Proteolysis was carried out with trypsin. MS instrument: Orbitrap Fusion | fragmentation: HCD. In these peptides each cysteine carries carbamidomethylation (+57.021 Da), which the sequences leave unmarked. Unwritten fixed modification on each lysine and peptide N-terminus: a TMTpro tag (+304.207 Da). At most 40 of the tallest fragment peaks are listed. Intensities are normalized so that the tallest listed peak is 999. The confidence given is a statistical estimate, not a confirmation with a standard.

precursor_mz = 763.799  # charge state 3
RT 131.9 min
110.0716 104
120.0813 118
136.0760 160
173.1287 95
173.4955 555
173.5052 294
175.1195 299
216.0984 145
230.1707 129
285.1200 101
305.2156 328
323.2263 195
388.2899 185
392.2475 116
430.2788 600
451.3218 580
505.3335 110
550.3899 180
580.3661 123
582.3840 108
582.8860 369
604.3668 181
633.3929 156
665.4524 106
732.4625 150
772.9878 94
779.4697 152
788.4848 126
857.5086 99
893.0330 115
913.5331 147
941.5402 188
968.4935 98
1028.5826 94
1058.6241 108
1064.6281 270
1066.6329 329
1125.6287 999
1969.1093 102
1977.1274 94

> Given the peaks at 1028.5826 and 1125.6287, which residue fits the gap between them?
A difference of 97.0461 is observed; it matches proline (P), residue mass 97.0528.

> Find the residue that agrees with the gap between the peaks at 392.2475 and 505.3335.
A residue mass of 113.0841, that of leucine or isoleucine (L/I), matches the observed gap of 113.0860.

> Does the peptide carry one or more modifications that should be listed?
None to report.

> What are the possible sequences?
1. SLQVKPSPVLSDGVVR, very high, 99%

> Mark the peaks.
y1 (175.1195), intact tag (305.2156), b1 (392.2475), y4 (430.2788), b2 (505.3335), b5++ (582.8860), b3 (633.3929), b4 (732.4625), b9++ (772.9878), y12++ (779.4697), y14++ (893.0330), y9 (941.5402), y10 (1028.5826), y11 (1125.6287)

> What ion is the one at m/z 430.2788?
Identity of m/z 430.2788: y4 - the last 4 residues (GVVR), charge 1+.

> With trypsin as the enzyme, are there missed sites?
It has none.